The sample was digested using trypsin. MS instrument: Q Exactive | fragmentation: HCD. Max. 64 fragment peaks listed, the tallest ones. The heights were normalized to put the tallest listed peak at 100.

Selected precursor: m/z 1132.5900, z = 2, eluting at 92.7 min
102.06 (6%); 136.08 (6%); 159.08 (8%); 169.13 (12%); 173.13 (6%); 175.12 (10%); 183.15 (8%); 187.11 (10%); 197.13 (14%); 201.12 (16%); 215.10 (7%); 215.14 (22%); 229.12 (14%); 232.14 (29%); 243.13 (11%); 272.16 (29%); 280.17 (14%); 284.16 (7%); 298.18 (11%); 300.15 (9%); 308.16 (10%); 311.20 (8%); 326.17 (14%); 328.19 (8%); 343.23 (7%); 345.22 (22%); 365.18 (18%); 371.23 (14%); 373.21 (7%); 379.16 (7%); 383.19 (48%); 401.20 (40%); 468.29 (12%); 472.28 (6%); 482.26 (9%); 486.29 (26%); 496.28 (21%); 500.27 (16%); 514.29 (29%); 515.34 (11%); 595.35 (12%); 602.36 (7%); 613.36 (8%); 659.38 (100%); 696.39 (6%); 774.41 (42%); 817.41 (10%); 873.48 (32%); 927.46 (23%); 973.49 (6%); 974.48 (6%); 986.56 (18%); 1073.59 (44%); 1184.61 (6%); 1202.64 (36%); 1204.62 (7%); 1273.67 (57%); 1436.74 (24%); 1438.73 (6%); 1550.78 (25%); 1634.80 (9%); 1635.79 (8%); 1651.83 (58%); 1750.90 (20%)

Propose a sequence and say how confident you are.
  EITGLVTNYAESLVDGSGILGR - confident, 99%

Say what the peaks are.
a1 (102.06) | imm Y (136.08) | internal TG (159.08) | internal VT-CO (173.13) | y1 (175.12) | internal VD-CO (187.11) | internal VT (201.12) | internal VD (215.10) | a2 (215.14) | y2 (232.14) | b2 (243.13) | internal ITG (272.16) | b3-H2O (326.17) | internal LVD (328.19) | y3 (345.22) | internal TGLV (371.23) | a4 (373.21) | internal TNY (379.16) | b4-H2O (383.19) | b4 (401.20) | a5 (486.29) | b5-H2O (496.28) | b5 (514.29) | b6-H2O (595.35) | y6 (602.36) | b6 (613.36) | y7 (659.38) | b7-H2O (696.39) | y8 (774.41) | y16-H2O++ (817.41) | y9 (873.48) | b9-H2O (973.49) | b9-NH3 (974.48) | y10 (986.56) | y11 (1073.59) | y12 (1202.64) | y13 (1273.67) | y14 (1436.74) | y15 (1550.78) | y16-NH3 (1634.80) | y16 (1651.83) | y17 (1750.90)

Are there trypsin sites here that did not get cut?
Missed cleavages: none.

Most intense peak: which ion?
m/z: 659.38 | Ion: y7 | Description: the last 7 residues (GSGILGR), charge 1+